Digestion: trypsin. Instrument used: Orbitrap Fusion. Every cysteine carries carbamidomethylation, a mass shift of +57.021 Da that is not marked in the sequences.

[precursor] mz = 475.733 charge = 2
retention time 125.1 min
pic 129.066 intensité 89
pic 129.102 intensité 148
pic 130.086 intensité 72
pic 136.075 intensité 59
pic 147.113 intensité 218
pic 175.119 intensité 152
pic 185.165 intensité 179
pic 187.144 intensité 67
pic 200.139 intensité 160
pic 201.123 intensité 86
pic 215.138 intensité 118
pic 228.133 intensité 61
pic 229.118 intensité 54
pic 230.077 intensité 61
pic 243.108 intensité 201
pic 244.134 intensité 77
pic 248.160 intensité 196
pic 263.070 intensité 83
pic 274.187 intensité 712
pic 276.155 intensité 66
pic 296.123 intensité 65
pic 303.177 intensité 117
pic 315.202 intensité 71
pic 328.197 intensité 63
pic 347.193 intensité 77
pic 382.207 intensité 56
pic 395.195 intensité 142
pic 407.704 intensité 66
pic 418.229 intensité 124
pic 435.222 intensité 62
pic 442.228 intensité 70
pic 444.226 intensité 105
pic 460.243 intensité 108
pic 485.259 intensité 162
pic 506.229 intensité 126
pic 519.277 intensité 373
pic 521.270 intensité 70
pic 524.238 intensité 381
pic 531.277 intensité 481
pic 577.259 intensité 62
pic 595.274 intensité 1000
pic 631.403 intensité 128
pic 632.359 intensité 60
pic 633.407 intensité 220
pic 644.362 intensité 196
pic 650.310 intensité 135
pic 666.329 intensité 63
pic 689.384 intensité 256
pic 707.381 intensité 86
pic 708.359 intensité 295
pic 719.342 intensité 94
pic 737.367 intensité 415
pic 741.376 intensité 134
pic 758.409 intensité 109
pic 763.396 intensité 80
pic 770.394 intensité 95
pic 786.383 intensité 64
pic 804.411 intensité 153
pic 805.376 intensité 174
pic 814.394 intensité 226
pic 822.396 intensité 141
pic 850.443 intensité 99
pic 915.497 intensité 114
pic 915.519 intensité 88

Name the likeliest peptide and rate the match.
GANLAEM(ox)TK (99%)

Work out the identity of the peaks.
595.274 [y5] | 531.277 [y5-CH4SO] | 524.238 [y4] | 708.359 [y6] | 147.113 [y1] | 243.108 [b3] | 248.160 [y2] | 644.362 [y6-CH4SO] | 805.376 [y7-NH3] | 129.102 [y1-H2O] | 395.195 [y3] | 822.396 [y7] | 506.229 [y4-H2O] | 460.243 [y4-CH4SO] | 129.066 [b2] | 130.086 [y1-NH3] | 577.259 [y5-H2O]

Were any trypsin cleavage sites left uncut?
Count: 0.

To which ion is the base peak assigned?
The ion at m/z 595.274 is y5, corresponding to the last 5 residues (AEMTK), charge 1+.

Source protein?
Pyruvate, phosphate dikinase (ppdK, A0A6N2RFI0), residues 23 to 31 (other genes whose proteins hold it: 3).